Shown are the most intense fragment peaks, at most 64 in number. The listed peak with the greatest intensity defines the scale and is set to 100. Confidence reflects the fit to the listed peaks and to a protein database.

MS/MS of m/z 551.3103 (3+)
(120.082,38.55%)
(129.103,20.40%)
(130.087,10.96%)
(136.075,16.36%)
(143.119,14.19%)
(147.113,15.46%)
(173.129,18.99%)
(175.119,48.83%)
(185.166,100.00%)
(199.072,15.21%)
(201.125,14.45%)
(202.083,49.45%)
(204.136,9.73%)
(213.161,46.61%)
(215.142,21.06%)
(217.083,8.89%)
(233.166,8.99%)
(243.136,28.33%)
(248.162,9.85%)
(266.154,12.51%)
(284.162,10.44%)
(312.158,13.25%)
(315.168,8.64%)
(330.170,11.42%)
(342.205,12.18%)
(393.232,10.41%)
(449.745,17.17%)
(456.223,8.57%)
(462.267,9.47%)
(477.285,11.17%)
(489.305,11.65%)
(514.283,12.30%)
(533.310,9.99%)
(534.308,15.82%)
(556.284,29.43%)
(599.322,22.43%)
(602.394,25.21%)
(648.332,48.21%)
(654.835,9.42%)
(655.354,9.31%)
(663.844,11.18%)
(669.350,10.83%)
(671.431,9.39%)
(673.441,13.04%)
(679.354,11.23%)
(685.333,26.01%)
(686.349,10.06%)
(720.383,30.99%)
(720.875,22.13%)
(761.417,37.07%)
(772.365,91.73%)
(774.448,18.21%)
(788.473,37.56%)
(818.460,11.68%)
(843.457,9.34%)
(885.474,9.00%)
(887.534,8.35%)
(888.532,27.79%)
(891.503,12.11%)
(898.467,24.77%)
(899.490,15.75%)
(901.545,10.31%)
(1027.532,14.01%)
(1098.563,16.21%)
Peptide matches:
  LVLEVAQ[+0.9840]HLGESTVR, 99%
PTMs: deamidation on Q7 | Monoisotopic mass: 1650.8941 Da | Error: +9.1 ppm | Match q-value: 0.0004 | Taxon: Homo sapiens | Precursor neutral mass: 1650.909 Da | Order taken from the database: L1-V2, G10-E11, S12-V14
Peak identities: 175.119 y1, 185.166 a2, 213.161 b2, 342.205 VLE internal, 449.745 y8^2, 462.267 y4, 599.322 y11^2, 648.332 y6, 654.835 y12-18^2, 663.844 y12^2, 720.383 y13^2, 761.417 y7, 891.503 b8, 898.467 y8, 1027.532 y9, 1098.563 y10

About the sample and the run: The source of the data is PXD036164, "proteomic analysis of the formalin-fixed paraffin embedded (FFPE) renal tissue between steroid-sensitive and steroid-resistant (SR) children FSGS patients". The analysed material came from Homo sapiens. The sample: material: kidney biopsy, formalin-fixed paraffin-embedded; clinical group: focal segmental glomerulosclerosis (children). Proteins were cut into peptides with trypsin. Spectra were acquired by HCD fragmentation; the instrument was Q Exactive HF.